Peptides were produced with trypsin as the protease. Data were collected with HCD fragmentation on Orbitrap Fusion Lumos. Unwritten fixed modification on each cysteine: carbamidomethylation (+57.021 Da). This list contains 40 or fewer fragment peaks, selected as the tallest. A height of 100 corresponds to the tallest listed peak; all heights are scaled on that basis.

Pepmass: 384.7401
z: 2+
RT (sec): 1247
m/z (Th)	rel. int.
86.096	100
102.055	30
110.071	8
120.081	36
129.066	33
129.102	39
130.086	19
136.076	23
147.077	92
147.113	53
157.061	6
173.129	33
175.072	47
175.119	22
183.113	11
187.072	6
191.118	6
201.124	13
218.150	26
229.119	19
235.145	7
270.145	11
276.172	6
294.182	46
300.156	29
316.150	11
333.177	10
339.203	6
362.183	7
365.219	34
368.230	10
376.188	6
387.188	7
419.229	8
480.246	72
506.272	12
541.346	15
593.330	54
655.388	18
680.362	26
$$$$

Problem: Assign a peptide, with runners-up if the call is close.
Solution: INGVPLR (confidence 95%)

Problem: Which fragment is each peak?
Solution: 86.096 (immonium L/I), 175.119 (y1), 655.388 (y6), 541.346 (y5), 368.230 (y3-NH3)

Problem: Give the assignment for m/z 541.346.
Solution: Ion: y5. m/z: 541.346. Corresponds to the last 5 residues (GVPLR), charge 1+.